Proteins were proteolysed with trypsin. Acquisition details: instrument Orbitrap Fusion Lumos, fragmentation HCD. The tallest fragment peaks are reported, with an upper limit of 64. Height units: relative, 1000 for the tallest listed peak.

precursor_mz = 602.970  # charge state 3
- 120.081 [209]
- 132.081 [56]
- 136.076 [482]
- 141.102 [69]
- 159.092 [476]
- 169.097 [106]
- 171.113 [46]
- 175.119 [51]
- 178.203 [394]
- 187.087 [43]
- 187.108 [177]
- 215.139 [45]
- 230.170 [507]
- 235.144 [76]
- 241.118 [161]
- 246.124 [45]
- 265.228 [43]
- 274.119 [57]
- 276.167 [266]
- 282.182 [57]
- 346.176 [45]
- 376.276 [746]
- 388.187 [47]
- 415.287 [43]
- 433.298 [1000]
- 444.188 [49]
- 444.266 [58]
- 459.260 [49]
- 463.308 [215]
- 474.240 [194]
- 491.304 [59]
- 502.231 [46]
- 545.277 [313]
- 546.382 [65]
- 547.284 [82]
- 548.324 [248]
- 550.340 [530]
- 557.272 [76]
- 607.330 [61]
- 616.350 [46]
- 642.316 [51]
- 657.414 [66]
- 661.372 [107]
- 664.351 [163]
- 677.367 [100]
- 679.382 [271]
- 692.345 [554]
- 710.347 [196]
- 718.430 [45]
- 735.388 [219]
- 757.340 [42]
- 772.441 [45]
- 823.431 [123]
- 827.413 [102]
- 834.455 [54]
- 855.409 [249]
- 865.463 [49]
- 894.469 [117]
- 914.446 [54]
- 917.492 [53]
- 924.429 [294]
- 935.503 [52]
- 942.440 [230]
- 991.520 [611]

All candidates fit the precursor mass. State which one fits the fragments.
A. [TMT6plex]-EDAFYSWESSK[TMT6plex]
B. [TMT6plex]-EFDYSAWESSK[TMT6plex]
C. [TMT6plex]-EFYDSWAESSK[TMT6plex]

A, which is [TMT6plex]-EDAFYSWESSK[TMT6plex]. A count of matched b and y ions gives 10 for A, 6 for B and 4 for C.

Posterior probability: 99%
Peak labels: imm. F = 120.081 | imm. Y = 136.076 | imm. W = 159.092 | whole tag = 230.170 | internal-SW-CO = 246.124 | internal-SW = 274.119 | y1+ = 376.276 | y2+ = 463.308 | b2+ = 474.240 | b3+ = 545.277 | y3+ = 550.340 | y4-H2O+ = 661.372 | a4+ = 664.351 | y4+ = 679.382 | b4+ = 692.345 | a5+ = 827.413 | b5+ = 855.409 | y5+ = 865.463 | a6+ = 914.446 | b6-H2O+ = 924.429 | b6+ = 942.440